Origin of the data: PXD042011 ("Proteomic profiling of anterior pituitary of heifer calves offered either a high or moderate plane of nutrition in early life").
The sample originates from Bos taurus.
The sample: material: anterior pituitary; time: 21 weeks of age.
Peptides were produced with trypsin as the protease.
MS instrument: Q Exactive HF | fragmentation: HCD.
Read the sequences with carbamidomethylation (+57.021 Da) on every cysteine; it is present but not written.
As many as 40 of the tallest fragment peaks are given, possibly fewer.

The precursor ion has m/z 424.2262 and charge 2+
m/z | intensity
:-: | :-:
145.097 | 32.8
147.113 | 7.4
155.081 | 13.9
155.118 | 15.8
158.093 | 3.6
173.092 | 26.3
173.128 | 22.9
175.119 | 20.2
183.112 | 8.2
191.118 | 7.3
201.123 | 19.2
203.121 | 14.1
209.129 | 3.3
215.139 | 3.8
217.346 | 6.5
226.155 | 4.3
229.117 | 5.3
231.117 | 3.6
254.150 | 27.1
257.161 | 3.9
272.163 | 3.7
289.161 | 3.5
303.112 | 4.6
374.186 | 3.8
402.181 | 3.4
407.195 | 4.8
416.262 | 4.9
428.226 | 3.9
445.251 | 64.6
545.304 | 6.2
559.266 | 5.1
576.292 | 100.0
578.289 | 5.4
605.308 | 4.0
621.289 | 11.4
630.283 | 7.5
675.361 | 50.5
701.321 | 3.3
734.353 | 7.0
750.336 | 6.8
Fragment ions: 175.119 = y1 +R, 445.251 = y4 +GNV, 576.292 = y5 +M, 675.361 = y6 +V, 173.092 = b2 +AT, 272.163 = b3 +V, 158.093 = y1-NH3, 257.161 = y2-NH3, 428.226 = y4-NH3, 559.266 = y5-NH3, 155.081 = b2-H2O, 254.150 = b3-H2O, 145.097 = a2, 173.128 = internal TV-CO, 183.112 = internal TV-H2O, 201.123 = internal TV, 203.121 = internal VM-CO, 231.117 = internal VM, 303.112 = internal MGN, 402.181 = internal VMGN
First choice: ATVMGNVR
Match confidence: near certain, 98%
Modified residues: none | Molecular formula: C34H62N12O11S | Mass error: -0.4 ppm | From protein: Glycoprotein hormones alpha chain (CGA, P01217) | Residues: 96-103 | Observed mass: 846.438 Da | Residues whose order the peaks leave open: A1-T2, G5-V7